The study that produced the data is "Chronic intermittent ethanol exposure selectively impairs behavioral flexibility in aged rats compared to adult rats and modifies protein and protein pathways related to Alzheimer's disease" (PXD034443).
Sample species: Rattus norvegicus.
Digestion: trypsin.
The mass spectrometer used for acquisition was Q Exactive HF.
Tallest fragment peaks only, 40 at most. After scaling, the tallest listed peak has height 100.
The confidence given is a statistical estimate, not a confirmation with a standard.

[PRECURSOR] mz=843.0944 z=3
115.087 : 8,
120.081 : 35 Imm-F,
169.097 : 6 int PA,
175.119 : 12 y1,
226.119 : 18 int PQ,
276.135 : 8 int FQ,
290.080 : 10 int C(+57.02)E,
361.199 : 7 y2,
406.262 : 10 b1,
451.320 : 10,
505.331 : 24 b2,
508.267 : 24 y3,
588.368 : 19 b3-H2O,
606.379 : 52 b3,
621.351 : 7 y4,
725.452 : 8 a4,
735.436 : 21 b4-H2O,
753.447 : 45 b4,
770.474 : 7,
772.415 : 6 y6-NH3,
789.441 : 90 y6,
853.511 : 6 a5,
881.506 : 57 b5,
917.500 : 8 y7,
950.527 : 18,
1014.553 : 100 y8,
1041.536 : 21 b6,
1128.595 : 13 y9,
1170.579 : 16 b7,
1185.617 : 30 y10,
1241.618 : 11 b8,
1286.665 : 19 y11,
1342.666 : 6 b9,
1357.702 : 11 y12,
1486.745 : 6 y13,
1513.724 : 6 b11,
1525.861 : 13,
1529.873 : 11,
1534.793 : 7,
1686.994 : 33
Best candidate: (+304.21)-TVTFQC(+57.02)EATGNPQPAIFWR (very strong)
Monoisotopic mass: 2526.2650 Da; Error: -1.4 ppm; Matched intensity: 87%; Bond coverage: 17 of 18; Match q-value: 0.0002; Protein match: Roundabout homolog 1 (Robo1, O55005); Location: 367-385; Order not shown by the fragments: P14-A15